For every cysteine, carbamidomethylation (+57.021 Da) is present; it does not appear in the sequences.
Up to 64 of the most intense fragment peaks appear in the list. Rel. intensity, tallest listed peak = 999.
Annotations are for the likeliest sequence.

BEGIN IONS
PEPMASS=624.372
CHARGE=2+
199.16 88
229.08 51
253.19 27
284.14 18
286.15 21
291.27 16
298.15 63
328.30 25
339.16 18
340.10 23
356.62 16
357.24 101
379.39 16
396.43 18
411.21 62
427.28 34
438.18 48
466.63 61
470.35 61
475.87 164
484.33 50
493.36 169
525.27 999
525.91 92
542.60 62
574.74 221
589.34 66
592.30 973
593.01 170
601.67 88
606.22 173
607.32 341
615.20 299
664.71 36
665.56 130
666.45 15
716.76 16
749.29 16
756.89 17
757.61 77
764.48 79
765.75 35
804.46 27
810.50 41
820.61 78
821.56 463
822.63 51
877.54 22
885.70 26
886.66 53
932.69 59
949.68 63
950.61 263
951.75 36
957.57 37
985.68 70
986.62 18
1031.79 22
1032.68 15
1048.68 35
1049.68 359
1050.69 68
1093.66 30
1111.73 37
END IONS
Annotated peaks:
y2 +K(+8.01)K(+8.01) 291.27
y5 +NIM(+15.99) 665.56
y6 +V 764.48
y7 +G 821.56
y8 +E 950.61
y8²⁺ 475.87
y9 +V 1049.68
y9²⁺ 525.27
y10²⁺ +V 574.74
b2 +VV 199.16
b3 +V 298.15
b4 +E 427.28
b5 +G 484.33
b8 +VNI 810.50
b9 +M(+15.99) 957.57
b10 +K(+8.01) 1093.66
y7-NH3 804.46
prec-H2O²⁺ 615.20
y5 isotope 666.45
y7 isotope 822.63
y8 isotope 951.75
y9 isotope 1050.69
Candidate sequences:
* VVVEGVNIM(+15.99)K(+8.01)K(+8.01), almost certain, 99%
Calculated monoisotopic mass: 1246.7290 Da; Intensity explained: 51%; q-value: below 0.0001; Protein's organism: Staphylococcus aureus; Neutral mass: 1246.729 Da; Order not fixed by the main ion series: N7-I8

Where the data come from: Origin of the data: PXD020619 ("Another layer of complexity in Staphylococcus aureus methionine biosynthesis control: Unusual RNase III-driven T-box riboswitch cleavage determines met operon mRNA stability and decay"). Sample organism: Staphylococcus aureus subsp. aureus str. Newman. The sample: strain: Newman; material: cells; medium: chemically defined medium without methionine; treatment: methionine addition after methionine deprivation; dose: 10 mM methionine. Enzyme: trypsin. Fragment m/z values are accurate only to about 0.5.